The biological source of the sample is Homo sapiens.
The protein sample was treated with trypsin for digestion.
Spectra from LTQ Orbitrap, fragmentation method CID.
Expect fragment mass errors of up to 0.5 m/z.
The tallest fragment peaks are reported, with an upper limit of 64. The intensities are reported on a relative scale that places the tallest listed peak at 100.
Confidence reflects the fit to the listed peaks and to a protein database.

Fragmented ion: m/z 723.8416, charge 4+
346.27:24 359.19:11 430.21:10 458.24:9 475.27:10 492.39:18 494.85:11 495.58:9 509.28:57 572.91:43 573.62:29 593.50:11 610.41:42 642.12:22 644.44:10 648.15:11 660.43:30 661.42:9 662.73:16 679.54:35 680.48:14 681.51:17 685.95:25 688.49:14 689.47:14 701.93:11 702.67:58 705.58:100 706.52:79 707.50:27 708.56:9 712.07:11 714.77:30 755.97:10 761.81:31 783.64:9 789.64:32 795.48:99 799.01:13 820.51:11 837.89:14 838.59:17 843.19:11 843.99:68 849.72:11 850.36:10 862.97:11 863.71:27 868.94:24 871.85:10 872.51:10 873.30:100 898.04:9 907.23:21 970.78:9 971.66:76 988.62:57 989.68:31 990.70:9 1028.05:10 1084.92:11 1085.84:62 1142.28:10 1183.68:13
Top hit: MMTKKPGM(cam)FFNPEESELDLTYGNR
Match confidence: doubtful, 20%
Not ruled out: MMTKK(cam)PGMFFNPEESELDLTYGNR (doubtful, 15%); (cam)-MMTKKPGMFFNPEESELDLTYGNR (doubtful, 15%); MMTK(cam)KPGMFFNPEESELDLTYGNR (doubtful, 10%)
Fragment ions under the best match:
- y(3) +GNR, 346.27
- y(4) +Y, 509.28
- y(5) +T, 610.41
- y(7) +DL, 838.59
- y(21)+++, 843.99
- b(4), 492.39
- b(6)++ +KP, 359.19
- b(13)++, 799.01
- b(14)++ +E, 863.71
- b(16)++ +SE, 971.66
- b(17)++ +L, 1028.05
- b(18)++ +D, 1085.84
- b(19)++ +L, 1142.28
- y(7)-H2O, 820.51
- b(4)-NH3, 475.27
- b(11)++ or b(17)+++, 685.95
- y(13)++ or b(19)+++, 761.81